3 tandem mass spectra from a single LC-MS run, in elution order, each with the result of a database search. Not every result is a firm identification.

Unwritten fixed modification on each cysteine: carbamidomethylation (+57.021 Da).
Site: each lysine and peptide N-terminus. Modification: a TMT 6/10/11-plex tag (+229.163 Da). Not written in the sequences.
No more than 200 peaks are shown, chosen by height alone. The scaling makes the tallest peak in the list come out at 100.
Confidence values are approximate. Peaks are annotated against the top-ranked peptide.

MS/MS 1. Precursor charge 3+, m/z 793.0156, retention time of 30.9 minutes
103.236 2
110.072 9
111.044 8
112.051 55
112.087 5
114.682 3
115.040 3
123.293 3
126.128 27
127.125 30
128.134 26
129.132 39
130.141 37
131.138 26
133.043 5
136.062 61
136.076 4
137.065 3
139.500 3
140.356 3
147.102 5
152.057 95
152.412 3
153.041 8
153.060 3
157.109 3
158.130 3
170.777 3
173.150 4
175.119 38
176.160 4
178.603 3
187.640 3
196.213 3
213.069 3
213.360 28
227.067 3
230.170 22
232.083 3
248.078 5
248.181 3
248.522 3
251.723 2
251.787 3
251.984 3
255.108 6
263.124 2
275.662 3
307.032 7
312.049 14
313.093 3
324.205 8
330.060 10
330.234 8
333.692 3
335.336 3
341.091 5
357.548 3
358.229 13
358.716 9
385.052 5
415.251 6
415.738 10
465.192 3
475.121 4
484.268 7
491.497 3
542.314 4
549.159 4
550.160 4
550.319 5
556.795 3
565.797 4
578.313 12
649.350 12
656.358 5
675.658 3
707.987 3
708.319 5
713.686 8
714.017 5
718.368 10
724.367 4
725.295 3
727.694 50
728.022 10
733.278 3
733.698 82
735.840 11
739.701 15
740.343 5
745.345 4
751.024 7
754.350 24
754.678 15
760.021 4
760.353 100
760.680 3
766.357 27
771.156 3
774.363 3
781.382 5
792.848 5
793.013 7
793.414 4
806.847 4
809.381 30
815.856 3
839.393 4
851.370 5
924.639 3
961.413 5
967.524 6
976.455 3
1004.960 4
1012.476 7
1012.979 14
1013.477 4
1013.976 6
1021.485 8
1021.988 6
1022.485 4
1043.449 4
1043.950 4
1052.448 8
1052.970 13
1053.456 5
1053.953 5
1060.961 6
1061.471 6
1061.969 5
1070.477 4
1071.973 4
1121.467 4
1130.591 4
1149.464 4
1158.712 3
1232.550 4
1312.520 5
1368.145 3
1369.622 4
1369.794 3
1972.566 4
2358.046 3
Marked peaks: y1 +R at 175.119 | y3++ +KD at 324.205 | b1 +Q at 358.229 | b2 +G at 415.251 | b3 +Y at 578.313 | b4 +A at 649.350 | b5 +C at 809.381 | b7 +PY[Phospho] at 1149.464 | b8 +Y at 1312.520 | b9++ +H at 725.295 | y1-H2O at 157.109 | y4-H3PO4++ at 358.716 | y5-H3PO4++ at 415.738 | y6-H3PO4 at 967.524 | y6-H3PO4++ at 484.268 | y7-H3PO4 at 1130.591 | y7-H3PO4++ at 565.797 | y9-H3PO4++ at 735.840 | y10-H3PO4++ at 815.856 | y11-H3PO4++ at 851.370 | y13-H3PO4++ at 961.413 | b13-H3PO4++ at 1052.970 | a1 at 330.234 | a3 at 550.319 | a5 at 781.382 | a7 at 1121.467 | prec-H3PO4+++ at 760.353 | prec+++ at 793.013 | imm. H at 110.072 | imm. R-NH3 at 112.087 | imm. C(cam) at 133.043 | imm. Y at 136.076 | cleaved tag at 230.170 | reporter at 126.128 | reporter at 127.125 | reporter at 128.134 | reporter at 129.132 | reporter at 130.141 | reporter at 131.138
Proposed sequence: QGYACPY[Phospho]YHNS[Phospho]KDR (99%)

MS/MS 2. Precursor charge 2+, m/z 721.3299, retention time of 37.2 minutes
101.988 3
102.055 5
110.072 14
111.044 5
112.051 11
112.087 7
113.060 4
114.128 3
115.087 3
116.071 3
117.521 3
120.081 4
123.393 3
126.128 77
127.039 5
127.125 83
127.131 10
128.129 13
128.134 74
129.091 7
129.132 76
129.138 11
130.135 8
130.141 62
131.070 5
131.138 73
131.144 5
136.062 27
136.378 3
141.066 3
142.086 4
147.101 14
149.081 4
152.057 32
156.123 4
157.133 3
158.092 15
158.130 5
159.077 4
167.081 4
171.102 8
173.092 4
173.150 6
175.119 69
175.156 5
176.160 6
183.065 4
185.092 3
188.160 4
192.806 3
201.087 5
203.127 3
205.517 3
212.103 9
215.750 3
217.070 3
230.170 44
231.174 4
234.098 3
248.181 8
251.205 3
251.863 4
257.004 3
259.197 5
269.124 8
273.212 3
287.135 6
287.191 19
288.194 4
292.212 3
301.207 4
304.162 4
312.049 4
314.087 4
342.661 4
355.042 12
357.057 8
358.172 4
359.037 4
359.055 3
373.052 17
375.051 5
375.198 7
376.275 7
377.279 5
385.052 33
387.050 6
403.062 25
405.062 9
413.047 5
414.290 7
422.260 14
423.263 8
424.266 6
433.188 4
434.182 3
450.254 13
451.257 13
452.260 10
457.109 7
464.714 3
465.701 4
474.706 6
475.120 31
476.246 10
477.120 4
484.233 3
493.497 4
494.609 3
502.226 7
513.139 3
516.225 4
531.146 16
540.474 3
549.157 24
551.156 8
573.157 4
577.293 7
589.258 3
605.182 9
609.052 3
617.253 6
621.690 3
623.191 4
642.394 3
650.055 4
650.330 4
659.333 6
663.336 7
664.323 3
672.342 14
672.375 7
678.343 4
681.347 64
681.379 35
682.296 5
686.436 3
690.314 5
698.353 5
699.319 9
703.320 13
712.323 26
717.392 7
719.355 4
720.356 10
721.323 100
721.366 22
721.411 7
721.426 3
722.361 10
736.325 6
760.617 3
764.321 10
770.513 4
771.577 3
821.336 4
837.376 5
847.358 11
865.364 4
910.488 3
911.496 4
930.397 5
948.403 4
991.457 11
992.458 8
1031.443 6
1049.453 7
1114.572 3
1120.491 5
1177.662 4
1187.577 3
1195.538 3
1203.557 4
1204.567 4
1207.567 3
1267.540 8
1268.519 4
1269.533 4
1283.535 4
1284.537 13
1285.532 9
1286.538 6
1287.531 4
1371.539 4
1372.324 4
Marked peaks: y1 +R at 175.119 | y2 +E at 304.162 | y3 +A at 375.198 | y4 +T at 476.246 | y5 +T at 577.293 | y6 +T at 678.343 | b1 +G at 287.191 | b3 +Y[Phospho]S at 617.253 | b4 +F at 764.321 | b5 +T at 865.364 | b9 at 1267.540 | y1-NH3 at 158.092 | y2-NH3 at 287.135 | y3-NH3 at 358.172 | b5-H2O at 847.358 | b6-H2O at 948.403 | b7-H2O at 1049.453 | b8-H2O at 1120.491 | a1 at 259.197 | a2 at 502.226 | a3 at 589.258 | a4 at 736.325 | a5 at 837.376 | prec-H3PO4++ at 672.342 | prec-H2O++ at 712.323 | imm. E at 102.055 | imm. R-NH3 at 112.087 | imm. F at 120.081 | cleaved tag at 230.170 | reporter at 126.128 | reporter at 127.125 | reporter at 127.131 | reporter at 128.129 | reporter at 128.134 | reporter at 129.132 | reporter at 129.138 | reporter at 130.135 | reporter at 130.141 | reporter at 131.138 | reporter at 131.144 | cleaved tag isotope at 231.174 | b1 isotope at 288.194
Proposed sequence: GY[Phospho]SFTTTAER (98%)

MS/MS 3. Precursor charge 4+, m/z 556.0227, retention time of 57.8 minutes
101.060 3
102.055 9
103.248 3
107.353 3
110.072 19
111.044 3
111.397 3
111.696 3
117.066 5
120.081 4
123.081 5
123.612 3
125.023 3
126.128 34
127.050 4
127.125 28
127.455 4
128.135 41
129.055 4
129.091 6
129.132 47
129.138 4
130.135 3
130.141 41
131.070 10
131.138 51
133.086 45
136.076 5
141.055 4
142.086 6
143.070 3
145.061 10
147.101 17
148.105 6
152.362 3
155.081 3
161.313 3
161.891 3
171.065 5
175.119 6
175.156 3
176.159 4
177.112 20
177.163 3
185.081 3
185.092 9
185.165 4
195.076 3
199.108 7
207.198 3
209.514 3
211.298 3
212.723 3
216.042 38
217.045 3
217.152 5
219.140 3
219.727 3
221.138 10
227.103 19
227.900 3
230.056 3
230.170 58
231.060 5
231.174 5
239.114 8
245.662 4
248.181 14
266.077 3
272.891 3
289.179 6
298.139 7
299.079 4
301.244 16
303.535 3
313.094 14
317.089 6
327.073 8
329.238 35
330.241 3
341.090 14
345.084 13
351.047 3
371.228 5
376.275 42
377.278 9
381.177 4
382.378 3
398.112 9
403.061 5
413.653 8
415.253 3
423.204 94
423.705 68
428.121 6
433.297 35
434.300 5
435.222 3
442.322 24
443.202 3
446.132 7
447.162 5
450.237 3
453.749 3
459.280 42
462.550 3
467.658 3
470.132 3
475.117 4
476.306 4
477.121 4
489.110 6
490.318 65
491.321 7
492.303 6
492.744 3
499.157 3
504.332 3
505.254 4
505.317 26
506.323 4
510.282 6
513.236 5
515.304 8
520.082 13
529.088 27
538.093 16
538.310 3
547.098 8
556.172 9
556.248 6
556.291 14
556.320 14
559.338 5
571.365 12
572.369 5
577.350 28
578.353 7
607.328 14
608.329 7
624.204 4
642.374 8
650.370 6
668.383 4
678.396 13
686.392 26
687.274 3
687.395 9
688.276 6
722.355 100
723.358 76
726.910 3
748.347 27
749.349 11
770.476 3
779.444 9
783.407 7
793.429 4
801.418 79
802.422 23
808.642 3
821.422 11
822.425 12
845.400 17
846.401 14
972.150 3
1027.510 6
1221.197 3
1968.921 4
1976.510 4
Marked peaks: y1 +K at 376.275 | y2 +G at 433.297 | y2++ at 217.152 | y3 +G at 490.318 | y3++ at 245.662 | y4 +S at 577.350 | y4++ at 289.179 | y5 +T at 678.396 | y6 +T at 779.444 | b1 +V at 329.238 | b2 +L at 442.322 | b3 +E at 571.365 | b4 +D at 686.392 | b5 +D at 801.418 | b7 +PE at 1027.510 | y4-H2O at 559.338 | b4-H2O at 668.383 | b5-H2O at 783.407 | a1 at 301.244 | int(PEA) at 298.139 | int(TY[Phospho]T-H2O) at 428.121 | int(TY[Phospho]T) at 446.132 | imm. E at 102.055 | imm. Y at 136.076 | imm. Y(ph) at 216.042 | cleaved tag at 230.170 | reporter at 126.128 | reporter at 127.125 | reporter at 128.135 | reporter at 129.132 | reporter at 129.138 | reporter at 130.135 | reporter at 130.141 | reporter at 131.138 | imm. Y(ph) isotope at 217.045 | cleaved tag isotope at 231.174 | b1 isotope at 330.241 | y1 isotope at 377.278 | y2 isotope at 434.300 | y3 isotope at 491.321 | b3 isotope at 572.369 | y4 isotope at 578.353 | b4 isotope at 687.395 | b5 isotope at 802.422
Proposed sequence: VLEDDPEATY[Phospho]TTSGGK (65%); VLEDDPEAT[Phospho]YTTSGGK (30%)

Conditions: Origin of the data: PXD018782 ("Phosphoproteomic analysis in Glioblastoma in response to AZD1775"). Origin (species): Homo sapiens. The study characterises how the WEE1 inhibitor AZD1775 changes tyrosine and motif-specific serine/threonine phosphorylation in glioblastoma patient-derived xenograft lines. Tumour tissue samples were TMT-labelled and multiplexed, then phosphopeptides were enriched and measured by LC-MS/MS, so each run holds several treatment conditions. The protease here was trypsin. Which fragmentation method? HCD.